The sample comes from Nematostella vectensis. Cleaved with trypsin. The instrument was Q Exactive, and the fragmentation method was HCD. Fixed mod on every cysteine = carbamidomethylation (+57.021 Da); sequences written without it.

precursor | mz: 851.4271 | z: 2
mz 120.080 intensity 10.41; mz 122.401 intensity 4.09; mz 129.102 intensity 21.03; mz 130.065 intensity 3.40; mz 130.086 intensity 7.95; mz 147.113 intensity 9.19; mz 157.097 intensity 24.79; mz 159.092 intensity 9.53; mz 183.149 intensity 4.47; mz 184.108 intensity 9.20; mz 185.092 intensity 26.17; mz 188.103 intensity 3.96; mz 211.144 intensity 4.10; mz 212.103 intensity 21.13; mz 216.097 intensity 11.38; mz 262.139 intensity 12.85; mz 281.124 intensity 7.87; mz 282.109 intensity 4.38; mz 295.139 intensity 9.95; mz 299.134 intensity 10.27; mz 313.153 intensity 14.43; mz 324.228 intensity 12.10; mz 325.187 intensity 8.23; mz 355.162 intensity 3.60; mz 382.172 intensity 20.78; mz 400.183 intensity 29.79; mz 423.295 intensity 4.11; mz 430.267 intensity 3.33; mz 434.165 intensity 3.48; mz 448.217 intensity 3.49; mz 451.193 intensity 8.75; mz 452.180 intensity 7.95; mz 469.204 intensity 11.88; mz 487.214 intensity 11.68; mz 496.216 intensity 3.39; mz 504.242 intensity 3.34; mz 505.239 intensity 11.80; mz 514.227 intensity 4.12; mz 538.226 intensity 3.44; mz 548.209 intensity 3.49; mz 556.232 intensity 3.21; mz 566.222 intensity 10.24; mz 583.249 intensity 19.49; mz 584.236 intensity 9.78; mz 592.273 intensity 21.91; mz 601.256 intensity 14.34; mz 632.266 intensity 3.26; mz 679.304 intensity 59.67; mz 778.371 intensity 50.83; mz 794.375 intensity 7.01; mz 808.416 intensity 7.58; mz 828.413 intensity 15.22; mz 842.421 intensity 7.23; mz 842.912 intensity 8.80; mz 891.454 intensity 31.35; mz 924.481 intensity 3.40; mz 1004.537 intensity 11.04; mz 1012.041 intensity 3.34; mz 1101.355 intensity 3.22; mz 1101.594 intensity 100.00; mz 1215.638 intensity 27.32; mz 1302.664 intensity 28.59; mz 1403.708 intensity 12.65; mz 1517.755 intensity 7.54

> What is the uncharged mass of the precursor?
Subtract 1.00728 from the m/z and multiply the result by 2: 1700.840 Da.

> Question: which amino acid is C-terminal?
Residue: lysine (K).

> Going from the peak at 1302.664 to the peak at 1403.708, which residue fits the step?
The difference is 101.044, which corresponds to threonine (T), residue mass 101.048.

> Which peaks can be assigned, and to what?
mz,ion
147.113,y1
262.139,y2
448.217,y3
505.239,y4
592.273,y5
679.304,y6
778.371,y7
891.454,y8
1004.537,y9
1101.594,y10
1215.638,y11
1302.664,y12
1403.708,y13
1517.755,y14
185.092,b2
299.134,b3
400.183,b4
487.214,b5
601.256,b6
924.481,b9
129.102,y1-18
130.086,y1-17
281.124,b3-18
282.109,b3-17
382.172,b4-18
469.204,b5-18
583.249,b6-18
584.236,b6-17
794.375,b8-17
157.097,a2
842.421,parent-18^2+
842.912,parent-17^2+
183.149,int. PI-28
184.108,int. PN-28
188.103,int. NT-28
211.144,int. PI
212.103,int. PN
216.097,int. NT
324.228,int. PII
325.187,int. NPI
423.295,int. PIIV
514.227,int. PNTSN
159.092,immonium W

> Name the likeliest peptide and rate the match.
* SPNTSNPIIVSSGWDK	high, 99%